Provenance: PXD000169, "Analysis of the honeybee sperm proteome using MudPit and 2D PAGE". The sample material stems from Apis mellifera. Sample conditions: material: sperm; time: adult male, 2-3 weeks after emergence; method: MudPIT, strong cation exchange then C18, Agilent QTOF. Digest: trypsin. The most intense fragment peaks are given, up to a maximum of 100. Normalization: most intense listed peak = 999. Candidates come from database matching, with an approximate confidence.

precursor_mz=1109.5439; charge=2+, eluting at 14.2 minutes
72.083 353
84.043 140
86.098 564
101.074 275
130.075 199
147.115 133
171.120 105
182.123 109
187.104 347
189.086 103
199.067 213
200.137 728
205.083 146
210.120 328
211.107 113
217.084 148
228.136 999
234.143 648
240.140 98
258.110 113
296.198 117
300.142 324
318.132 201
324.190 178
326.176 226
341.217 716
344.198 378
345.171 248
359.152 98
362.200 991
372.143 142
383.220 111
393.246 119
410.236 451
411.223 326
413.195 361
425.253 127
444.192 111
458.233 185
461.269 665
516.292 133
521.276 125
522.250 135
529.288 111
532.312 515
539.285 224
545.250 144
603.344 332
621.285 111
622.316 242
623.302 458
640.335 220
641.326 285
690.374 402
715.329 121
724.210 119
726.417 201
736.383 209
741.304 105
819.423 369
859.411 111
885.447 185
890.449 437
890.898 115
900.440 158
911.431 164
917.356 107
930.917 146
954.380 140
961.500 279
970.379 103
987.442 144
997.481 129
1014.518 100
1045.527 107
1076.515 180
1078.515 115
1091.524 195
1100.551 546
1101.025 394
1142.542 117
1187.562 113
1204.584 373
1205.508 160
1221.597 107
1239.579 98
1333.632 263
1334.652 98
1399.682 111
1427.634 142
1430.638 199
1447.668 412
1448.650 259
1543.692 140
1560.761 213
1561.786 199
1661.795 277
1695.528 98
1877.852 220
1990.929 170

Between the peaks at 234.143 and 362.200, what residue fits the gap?
The spacing of 128.057 matches glutamine (Q), whose residue mass is 128.059.

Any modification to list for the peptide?
No, none to report.

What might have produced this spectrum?
- QVISETLNEQDAAESAAVQSK, secure

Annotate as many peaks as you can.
{"imm(V)": 72.083, "imm(E-H2O)": 84.043, "imm(L/I)": 86.098, "a1": 101.074, "y1": 147.115, "int SE-CO": 189.086, "int SE-H2O": 199.067, "a2": 200.137, "b2-H2O": 210.120, "b2-NH3": 211.107, "int SE": 217.084, "b2": 228.136, "y2": 234.143, "int EQ": 258.110, "int SET": 318.132, "b3-NH3": 324.190, "b3": 341.217, "y3-H2O": 344.198, "y3-NH3": 345.171, "int AAES": 359.152, "y3": 362.200, "b4-H2O": 410.236, "b4-NH3": 411.223, "y4": 461.269, "y5": 532.312, "b5-H2O": 539.285, "y6": 603.344, "b6-H2O": 640.335, "b6-NH3": 641.326, "y7": 690.374, "y14-H2O(2+)": 715.329, "y8": 819.423, "b8": 885.447, "y9": 890.449, "y18-NH3(2+)": 930.917, "y10": 961.500, "y19-NH3(2+)": 987.442, "b9-NH3": 997.481, "b9": 1014.518, "y20(2+)": 1045.527, "y11": 1076.515, "precursor-H2O(2+)": 1100.551, "precursor-NH3(2+)": 1101.025, "b10": 1142.542, "y12-NH3": 1187.562, "y12": 1204.584, "b11-H2O": 1239.579, "y13": 1333.632, "y13 13C": 1334.652, "b13": 1399.682, "y14-NH3": 1430.638, "y14": 1447.668, "y14 13C": 1448.650, "y15-NH3": 1543.692, "y15": 1560.761, "y15 13C": 1561.786, "y16": 1661.795, "y18": 1877.852, "y19": 1990.929}